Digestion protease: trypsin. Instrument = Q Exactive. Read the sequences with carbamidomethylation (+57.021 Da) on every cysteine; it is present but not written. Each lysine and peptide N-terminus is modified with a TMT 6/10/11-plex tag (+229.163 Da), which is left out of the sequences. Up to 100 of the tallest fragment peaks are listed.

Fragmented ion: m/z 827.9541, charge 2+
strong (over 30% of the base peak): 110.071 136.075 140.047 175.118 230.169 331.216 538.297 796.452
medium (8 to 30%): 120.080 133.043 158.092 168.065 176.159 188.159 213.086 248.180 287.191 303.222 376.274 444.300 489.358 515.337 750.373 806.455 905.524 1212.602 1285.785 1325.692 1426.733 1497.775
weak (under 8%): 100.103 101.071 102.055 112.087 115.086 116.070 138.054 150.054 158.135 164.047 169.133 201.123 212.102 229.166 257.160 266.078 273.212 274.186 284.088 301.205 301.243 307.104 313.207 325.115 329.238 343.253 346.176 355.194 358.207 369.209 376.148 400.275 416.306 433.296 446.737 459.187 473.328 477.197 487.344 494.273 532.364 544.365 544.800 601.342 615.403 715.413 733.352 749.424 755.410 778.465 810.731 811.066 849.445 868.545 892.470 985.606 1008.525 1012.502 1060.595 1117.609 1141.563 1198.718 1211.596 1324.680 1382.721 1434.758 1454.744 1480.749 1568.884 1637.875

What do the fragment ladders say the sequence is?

The precursor appears at m/z 827.9541 with charge 2+; its neutral mass is 1653.894 Da.

Starting from water plus a proton (19.018), the y series reads from the C-terminus:
y1 175.118: +156.100 = R
y2 274.186: +99.068 = V
y4 538.297: +264.111 = a gap (could be T + Y, in either order)
y6 750.373: +212.076 = a gap (could be D + P, in either order)
y7 849.445: +99.072 = V
y8 1012.502: +163.057 = Y
y10 1211.596: +199.094 = a gap (could be A + Q, in either order)
y11 1324.680: +113.084 = L/I
From the last y ion to the intact peptide (MH+): 330.22 = T with the terminal +229.16

Beginning at a proton (1.007), read the b ions from the N-terminus:
b1 331.216: +330.209 = T with the terminal +229.16
b2 444.300: +113.084 = L/I
b3 515.337: +71.037 = A
b5 806.455: +291.118 = a gap (could be Q + Y, in either order)
b6 905.524: +99.069 = V
b8 1117.609: +212.085 = a gap (could be D + P, in either order)

Between the cleavages of b 515.337 and y 1012.502, by the precursor mass: 128.07 = Q

So far the sequence reads TLAQYV[212.085][264.111]VR, with masses in place of the unread parts. L is written for L/I.

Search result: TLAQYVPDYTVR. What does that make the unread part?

212.085: PD, 212.080 by calculation
264.111: YT, 264.111 by calculation
Whole peptide: calculated 1653.893 Da, measured 1653.894.

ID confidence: very strong, 99%
Peaks accounted for: y_1 = 175.118, y_2 = 274.186, y_4 = 538.297, y_6 = 750.373, y_7 = 849.445, y_8 = 1012.502, y_10 = 1211.596, y_11 = 1324.680, b_1 = 331.216, b_2 = 444.300, b_3 = 515.337, b_5 = 806.455, b_6 = 905.524, b_8 = 1117.609, y_1-17 = 158.092, y_2-17 = 257.160, y_3-17 = 358.207, y_6-17 = 733.352, a_1 = 303.222, a_2 = 416.306, a_3 = 487.344, a_5 = 778.465, int. PDY = 376.148, int. PDYT = 477.197, imm Q = 101.071, imm R-17 = 112.087, imm Y = 136.075, intact tag = 230.169